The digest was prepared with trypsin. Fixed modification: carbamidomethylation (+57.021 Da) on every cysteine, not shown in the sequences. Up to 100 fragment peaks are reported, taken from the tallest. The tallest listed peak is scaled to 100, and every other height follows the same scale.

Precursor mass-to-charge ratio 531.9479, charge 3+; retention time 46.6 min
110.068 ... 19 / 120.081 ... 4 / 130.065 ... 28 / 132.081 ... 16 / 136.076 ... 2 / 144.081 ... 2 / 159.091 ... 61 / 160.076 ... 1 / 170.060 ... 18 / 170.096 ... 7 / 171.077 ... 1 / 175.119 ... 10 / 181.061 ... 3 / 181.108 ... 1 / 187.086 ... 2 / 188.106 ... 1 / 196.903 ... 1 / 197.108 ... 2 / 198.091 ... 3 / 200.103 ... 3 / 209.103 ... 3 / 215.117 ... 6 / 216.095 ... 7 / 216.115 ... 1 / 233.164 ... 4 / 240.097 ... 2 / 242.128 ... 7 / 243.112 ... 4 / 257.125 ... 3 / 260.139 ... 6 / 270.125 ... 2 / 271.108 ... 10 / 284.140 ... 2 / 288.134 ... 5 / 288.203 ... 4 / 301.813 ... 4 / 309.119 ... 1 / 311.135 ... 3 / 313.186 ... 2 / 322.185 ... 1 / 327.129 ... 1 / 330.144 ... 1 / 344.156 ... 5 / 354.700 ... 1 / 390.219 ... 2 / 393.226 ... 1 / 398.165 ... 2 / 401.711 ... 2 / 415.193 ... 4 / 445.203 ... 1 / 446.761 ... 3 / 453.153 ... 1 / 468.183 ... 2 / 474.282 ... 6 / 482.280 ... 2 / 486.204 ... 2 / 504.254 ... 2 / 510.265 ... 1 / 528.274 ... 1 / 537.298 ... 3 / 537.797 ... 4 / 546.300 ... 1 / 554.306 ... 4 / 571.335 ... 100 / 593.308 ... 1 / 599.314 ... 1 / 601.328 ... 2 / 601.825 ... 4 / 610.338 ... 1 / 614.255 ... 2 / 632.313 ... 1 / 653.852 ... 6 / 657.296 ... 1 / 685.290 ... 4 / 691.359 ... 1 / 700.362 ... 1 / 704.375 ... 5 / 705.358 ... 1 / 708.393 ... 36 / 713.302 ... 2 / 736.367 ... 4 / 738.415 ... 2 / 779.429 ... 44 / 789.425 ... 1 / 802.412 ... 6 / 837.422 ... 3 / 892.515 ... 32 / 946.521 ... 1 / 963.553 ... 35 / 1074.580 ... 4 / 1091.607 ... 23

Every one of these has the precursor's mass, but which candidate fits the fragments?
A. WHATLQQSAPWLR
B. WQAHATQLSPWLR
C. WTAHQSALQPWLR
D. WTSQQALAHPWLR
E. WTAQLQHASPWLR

WTSQQALAHPWLR, choice D.

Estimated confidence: 0.99
Fragment matches:
m/z 159.091: immonium W
m/z 175.119: y1
m/z 181.108: internal AH-CO
m/z 200.103: internal QA
m/z 209.103: internal AH
m/z 257.125: internal QQ
m/z 260.139: a2
m/z 270.125: b2-H2O
m/z 284.140: internal PW
m/z 288.134: b2
m/z 288.203: y2
m/z 313.186: internal QAL
m/z 322.185: internal LAH
m/z 344.156: internal SQQ
m/z 354.700: y5++
m/z 390.219: y6++
m/z 393.226: internal ALAH
m/z 415.193: internal SQQA
m/z 445.203: internal TSQQ
m/z 446.761: y7++
m/z 474.282: y3
m/z 482.280: y8++
m/z 537.797: y9-NH3++
m/z 554.306: y4-NH3
m/z 571.335: y4
m/z 601.825: y10-NH3++
m/z 610.338: y10++
m/z 614.255: b5-NH3
m/z 653.852: y11++
m/z 685.290: b6-NH3
m/z 704.375: y12++
m/z 708.393: y5
m/z 779.429: y6
m/z 892.515: y7
m/z 946.521: y8-NH3
m/z 963.553: y8
m/z 1074.580: y9-NH3
m/z 1091.607: y9